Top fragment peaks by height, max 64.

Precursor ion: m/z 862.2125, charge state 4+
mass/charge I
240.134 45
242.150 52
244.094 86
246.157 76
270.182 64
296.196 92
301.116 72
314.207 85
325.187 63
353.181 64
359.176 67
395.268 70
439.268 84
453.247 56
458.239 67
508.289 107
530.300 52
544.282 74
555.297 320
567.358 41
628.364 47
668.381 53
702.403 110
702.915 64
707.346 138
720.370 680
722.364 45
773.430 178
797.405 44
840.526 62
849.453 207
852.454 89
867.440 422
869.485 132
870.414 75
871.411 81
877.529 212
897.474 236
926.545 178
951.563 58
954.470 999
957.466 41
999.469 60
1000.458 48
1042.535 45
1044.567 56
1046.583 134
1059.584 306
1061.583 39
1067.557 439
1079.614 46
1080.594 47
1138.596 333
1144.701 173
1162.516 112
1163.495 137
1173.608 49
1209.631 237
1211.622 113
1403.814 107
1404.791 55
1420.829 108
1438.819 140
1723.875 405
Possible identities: {"VLTVTAVRPTLESALQSANEGVAAISFPDAVYR": "very likely, 90%"}
PTMs: none
Molecular formula: C153H249N41O49
Monoisotopic mass: 3444.8253 Da
Backbone bonds with an ion: 10 of 32
Protein: Trifunctional purine biosynthetic protein adenosine-3 isoform X1 (gart, A0AC58JEW7)
Protein positions: 387-419
Taxon: Danio rerio
Precursor neutral mass: 3444.821 Da
Order not fixed by the main ion series: V1-T3, V4-R8, P9-A14, L15-V22, P28-D29, A30-R33
Assigned peaks: 508.289 (y4) | 720.370 (y6) | 867.440 (y7) | 954.470 (y8) | 1067.557 (y9) | 1138.596 (y10) | 1209.631 (y11) | 314.207 (b3) | 840.526 (b8) | 1438.819 (b14) | 296.196 (b3-H2O) | 395.268 (b4-H2O) | 567.358 (b6-H2O) | 1420.829 (b14-H2O) | 242.150 (int. LQ) | 244.094 (int. NE) | 301.116 (int. NEG)

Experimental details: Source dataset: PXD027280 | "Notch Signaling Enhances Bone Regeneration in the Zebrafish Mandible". Sample species: Danio rerio. Sample conditions: material: regenerating mandible tissue. Peptides were generated by digestion with trypsin. Instrument for these spectra: Q Exactive HF. Where isotope peaks gave a fragment's charge, it was converted to its singly charged m/z.